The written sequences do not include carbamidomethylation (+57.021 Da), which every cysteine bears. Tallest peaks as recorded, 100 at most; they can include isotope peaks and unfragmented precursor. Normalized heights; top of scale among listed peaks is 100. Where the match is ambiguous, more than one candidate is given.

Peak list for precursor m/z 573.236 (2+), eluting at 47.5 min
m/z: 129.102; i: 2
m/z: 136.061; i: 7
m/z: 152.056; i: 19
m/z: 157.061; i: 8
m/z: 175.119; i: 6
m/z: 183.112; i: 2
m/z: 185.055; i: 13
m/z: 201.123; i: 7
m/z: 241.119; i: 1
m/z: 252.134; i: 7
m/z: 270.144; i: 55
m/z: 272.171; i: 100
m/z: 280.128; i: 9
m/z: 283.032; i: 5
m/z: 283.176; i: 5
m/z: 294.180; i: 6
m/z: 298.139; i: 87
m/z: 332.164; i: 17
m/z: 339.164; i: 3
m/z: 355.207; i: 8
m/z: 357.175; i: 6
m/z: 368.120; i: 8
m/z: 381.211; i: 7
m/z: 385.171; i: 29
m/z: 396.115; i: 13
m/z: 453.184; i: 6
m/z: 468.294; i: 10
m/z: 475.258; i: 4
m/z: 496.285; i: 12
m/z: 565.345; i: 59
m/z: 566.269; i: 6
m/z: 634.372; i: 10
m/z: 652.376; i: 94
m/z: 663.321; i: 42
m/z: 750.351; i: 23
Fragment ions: y1 +R 175.12; y2 +P 272.17; y3 +T[+79.9663] 453.18; y4 +L 566.27; y5 +P 663.32; y5(2+) 332.16; y6 +S 750.35; b2 +S[+79.9663]D 283.03; b3 +I 396.12; y3-H3PO4 355.21; y4-H3PO4 468.29; y5-H3PO4 565.35; y5-H3PO4(2+) 283.18; y6-H3PO4 652.38; b2-H3PO4 185.06; b3-H3PO4 298.14; b4-H3PO4 385.17; a3 368.12; IS-H2O internal 183.11; IS internal 201.12
Call: S[+79.9663]DISPLT[+79.9663]PR
Confidence: near certain, 99%
Mods: phosphorylation on S1 and phosphorylation on T7
Elemental formula: C42H74N12O21P2
Explained intensity: 78%
Bond coverage: 7 of 8
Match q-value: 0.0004
Organism: Homo sapiens
Precursor neutral mass: 1144.457 Da
Order taken from the database: S1-D2

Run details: The sample comes from Homo sapiens. Enzyme used for proteolysis: trypsin. The experiment used Q Exactive Plus as its mass spectrometer.